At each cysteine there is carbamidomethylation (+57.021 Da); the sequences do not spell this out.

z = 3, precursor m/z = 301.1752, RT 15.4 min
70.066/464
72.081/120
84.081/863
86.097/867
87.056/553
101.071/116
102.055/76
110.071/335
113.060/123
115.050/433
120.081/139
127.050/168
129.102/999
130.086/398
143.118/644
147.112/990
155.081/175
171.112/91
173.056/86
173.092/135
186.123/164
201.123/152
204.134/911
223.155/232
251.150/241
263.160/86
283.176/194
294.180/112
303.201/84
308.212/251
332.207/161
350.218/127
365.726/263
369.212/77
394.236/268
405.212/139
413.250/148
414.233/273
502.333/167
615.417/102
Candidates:
1. GGGDLNLKK	almost certain
Modifications: none; Monoisotopic mass: 900.5029 Da; Precursor mass error: +1.0 ppm; Cleavages seen: 5 of 8; Precursor neutral mass: 900.504 Da
Peaks accounted for: y1-H2O+ at 129.102, y1+ at 147.112, Imm-L/I at 86.097, Imm-K-NH3 at 84.081, a2+ at 87.056, b2+ at 115.050, y1-NH3+ at 130.086, y8-NH3++ at 414.233, y7++ at 394.236, y6++ at 365.726, y5++ at 308.212, y4+ at 502.333, y5+ at 615.417, y7+++ at 263.160

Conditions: Sampled organism(s): Homo sapiens. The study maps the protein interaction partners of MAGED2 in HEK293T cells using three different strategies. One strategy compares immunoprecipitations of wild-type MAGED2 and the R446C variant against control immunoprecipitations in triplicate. Digested with trypsin. The method of fragmentation was HCD.